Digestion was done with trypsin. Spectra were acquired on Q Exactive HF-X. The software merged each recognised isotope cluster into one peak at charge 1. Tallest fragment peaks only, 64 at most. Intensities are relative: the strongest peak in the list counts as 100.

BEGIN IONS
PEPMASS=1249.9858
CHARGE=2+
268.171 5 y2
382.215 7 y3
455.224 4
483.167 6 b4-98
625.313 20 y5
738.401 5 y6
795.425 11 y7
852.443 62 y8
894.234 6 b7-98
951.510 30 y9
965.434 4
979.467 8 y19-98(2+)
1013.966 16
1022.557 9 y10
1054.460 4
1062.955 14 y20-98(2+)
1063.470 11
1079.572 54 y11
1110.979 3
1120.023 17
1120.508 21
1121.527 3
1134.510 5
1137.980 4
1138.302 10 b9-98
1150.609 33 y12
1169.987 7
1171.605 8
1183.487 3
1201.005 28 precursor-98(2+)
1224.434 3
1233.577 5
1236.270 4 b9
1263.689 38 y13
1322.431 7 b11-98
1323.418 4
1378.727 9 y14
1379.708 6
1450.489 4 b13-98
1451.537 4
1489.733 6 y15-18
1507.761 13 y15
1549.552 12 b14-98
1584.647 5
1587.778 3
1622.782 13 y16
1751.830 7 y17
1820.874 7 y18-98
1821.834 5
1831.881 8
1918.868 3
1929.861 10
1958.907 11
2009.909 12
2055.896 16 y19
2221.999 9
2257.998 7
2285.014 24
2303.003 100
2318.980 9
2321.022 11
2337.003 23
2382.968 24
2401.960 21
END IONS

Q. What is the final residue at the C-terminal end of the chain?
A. Arginine, R.

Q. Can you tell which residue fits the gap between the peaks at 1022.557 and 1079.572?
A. Gap 57.015: glycine (G), residue mass 57.021.

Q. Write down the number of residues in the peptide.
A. 22 amino acid residues.

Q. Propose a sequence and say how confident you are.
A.
1) M(ox)ES(ph)HS(ph)EDEDLAGAVGGLGWNSR(+6) 0.99

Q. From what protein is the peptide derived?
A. Protein HEXIM2 (HEXIM2, Q96MH2), residues 49 to 70.

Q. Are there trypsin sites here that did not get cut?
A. No.